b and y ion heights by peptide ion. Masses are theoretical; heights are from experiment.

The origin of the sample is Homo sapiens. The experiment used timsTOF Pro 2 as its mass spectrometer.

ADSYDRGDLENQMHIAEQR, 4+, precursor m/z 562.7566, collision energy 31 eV
432.22	28	y3
503.26	36	y4
616.34	100	y5
628.30	15	y10^2
742.35	26	y12^2
753.40	25	y6
880.34	24	b8
884.44	32	y7

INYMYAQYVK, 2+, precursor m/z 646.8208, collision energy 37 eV
228.13	24	b2
391.20	48	b3
409.24	57	y3
522.24	13	b4
537.30	65	y4
608.34	53	y5
756.34	22	b6
771.40	79	y6
902.44	100	y7
1065.51	57	y8
1146.53	12	b9
1179.55	53	y9

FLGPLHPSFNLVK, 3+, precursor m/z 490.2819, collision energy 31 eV
261.16	43	b2
359.27	47	y3
402.73	31	y7^2
471.26	73	y8^2
473.31	38	y4
555.79	37	b10^2
576.33	63	y10^2
604.84	50	y11^2
612.33	30	b11^2
620.38	18	y5
661.39	44	y12^2
661.87	72	b12^2
707.41	43	y6
804.46	100	y7
941.52	22	y8
996.53	18	b9
1054.60	51	y9
1208.68	24	y11

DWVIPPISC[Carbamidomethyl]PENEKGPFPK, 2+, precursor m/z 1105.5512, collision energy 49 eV
302.11	60	b2
401.18	100	b3
514.27	57	b4
673.40	27	y6
708.37	26	b6
908.49	29	b8
1142.58	18	y10
1302.61	14	y11
1696.84	26	y15

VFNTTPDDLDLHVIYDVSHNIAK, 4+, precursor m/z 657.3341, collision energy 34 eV
247.14	100	b2
361.19	48	b3
462.23	29	b4
563.28	47	b5
580.31	59	y10^2
582.34	29	y5
629.84	43	y11^2
669.37	35	y6
698.37	61	y12^2
768.44	87	y7
812.43	47	y14^2
868.97	38	y15^2
883.46	53	y8
890.39	41	b8
926.48	42	y16^2
979.48	24	b17^2
984.00	56	y17^2
1032.52	71	y18^2
1046.53	26	y9
1083.05	89	y19^2
1159.61	33	y10
1258.68	29	y11
1395.74	45	y12
1508.82	49	y13

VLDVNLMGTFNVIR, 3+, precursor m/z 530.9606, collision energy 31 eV
288.20	28	y2
328.19	33	b3
387.27	32	y3
427.26	24	b4
469.25	23	y8^2
501.31	38	y4
541.30	28	b5
648.38	37	y5
654.38	20	b6
749.43	29	y6
785.42	21	b7
806.45	100	y7
937.49	18	y8
1050.58	18	y9
1164.62	18	y10

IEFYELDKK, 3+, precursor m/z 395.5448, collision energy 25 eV
275.21	46	y2
390.23	42	y3
503.32	29	y4
632.36	100	y5
795.42	43	y6
942.49	47	y7